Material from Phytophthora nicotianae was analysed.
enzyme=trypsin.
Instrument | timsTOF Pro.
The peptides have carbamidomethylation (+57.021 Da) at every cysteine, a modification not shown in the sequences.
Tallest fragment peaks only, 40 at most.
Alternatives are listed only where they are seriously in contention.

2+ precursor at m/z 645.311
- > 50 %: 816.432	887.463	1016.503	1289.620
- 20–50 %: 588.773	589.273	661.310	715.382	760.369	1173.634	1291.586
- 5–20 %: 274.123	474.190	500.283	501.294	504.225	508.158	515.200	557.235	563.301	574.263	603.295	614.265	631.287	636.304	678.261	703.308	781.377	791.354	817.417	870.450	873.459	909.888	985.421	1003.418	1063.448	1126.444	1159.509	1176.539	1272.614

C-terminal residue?
Arginine (R).

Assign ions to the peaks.
- y4, 500.283
- y6, 715.382
- y7, 816.432
- y8, 887.463
- y9, 1016.503
- y10, 1176.539
- y10²⁺, 588.773
- b2, 274.123
- b6, 703.308
- y8-NH3, 870.450
- y10-NH3, 1159.509
- b5-H2O, 557.235
- parent-H2O²⁺, 636.304
- parent, 1289.620

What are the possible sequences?
ICEATQSPDLR
Estimated confidence: 99%
Could also be: n/a